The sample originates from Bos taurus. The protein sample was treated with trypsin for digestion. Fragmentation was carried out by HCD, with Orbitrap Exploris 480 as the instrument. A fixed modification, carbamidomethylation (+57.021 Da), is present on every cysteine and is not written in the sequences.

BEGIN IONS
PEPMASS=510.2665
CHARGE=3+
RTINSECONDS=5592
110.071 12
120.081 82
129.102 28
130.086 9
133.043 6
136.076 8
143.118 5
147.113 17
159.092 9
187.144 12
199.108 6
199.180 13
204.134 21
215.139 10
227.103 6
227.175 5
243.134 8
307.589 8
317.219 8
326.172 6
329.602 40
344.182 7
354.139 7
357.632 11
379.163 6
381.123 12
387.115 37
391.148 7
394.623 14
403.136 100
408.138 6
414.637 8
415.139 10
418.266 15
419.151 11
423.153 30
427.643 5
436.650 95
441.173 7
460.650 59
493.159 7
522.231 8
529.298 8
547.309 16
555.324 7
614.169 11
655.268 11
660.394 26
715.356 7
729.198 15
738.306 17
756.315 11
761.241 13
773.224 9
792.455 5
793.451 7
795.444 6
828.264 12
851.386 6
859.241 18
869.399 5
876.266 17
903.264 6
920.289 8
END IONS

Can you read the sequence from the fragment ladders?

Precursor m/z 510.2665, charge 3+, neutral mass 1527.778 Da.

y ions: C-terminus first, starting mass water plus a proton (19.018):
y1 147.113: +128.095 = K
y2 204.134: +57.021 = G
y3 317.219: +113.085 = L/I
y4 418.266: +101.047 = T
y5 547.309: +129.043 = E
y6 660.394: +113.085 = L/I
From the last y ion to the intact peptide (MH+): 868.39 = a gap, not read here

The b ladder begins at 1.007 (a proton) and is read from the N-terminus:
b? 354.139: +353.132 = a gap, not read here
b? 441.173: +87.034 = S
b? 655.268: +214.095 = a gap that fits D + V (order open)
b? 756.315: +101.047 = T
b? 869.399: +113.084 = L/I

Sequence with mass gaps: [353.132 Da]S[214.095 Da]TLLETLGK. Each L may be isoleucine.

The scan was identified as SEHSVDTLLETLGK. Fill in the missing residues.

353.132 Da is SEH, whose residues add up to 353.134.
214.095 Da is VD, whose residues add up to 214.095.
Its calculated mass is 1527.778 Da, and the precursor gives 1527.778.

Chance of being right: 99%
Matched peaks:
129.102: y1-18
660.394: y6
204.134: y2
147.113: y1
738.306: b7-18
547.309: y5
418.266: y4
110.071: immonium H
756.315: b7
655.268: b6
130.086: y1-17
529.298: y5-18
317.219: y3
522.231: b5-18
441.173: b4
354.139: b3
851.386: b8-18
869.399: b8